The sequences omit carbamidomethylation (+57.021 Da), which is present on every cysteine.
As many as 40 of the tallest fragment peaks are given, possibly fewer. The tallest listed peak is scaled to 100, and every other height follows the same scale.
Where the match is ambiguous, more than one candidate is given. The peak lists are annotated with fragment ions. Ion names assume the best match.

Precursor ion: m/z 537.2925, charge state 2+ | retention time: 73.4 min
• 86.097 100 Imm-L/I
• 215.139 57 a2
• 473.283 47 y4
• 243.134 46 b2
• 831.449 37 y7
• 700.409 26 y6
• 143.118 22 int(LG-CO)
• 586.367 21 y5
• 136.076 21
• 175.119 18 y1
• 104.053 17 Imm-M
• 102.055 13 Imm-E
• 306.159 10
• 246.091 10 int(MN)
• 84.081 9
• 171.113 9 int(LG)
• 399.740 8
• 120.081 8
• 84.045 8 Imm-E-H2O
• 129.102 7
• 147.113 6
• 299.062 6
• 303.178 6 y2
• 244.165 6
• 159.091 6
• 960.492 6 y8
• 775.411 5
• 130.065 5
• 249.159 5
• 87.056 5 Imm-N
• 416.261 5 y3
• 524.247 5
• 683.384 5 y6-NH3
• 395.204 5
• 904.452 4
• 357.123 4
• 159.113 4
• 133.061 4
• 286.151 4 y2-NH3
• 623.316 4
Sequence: LEMNLGLQR
How sure: 99%
Chemical formula: C45H80N14O14S
Monoisotopic mass: 1072.5699 Da
Error: +0.5 ppm
Explained intensity: 77%
Bonds covered: 8 of 8
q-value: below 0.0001
Observed mass: 1072.570 Da
Stretches of unproven order: none

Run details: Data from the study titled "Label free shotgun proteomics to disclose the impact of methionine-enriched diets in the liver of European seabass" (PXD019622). Organism of origin: Dicentrarchus labrax. Sample details: material: liver; time: 85 days of feeding. Proteins were proteolysed with trypsin. The peptides were measured on Q Exactive.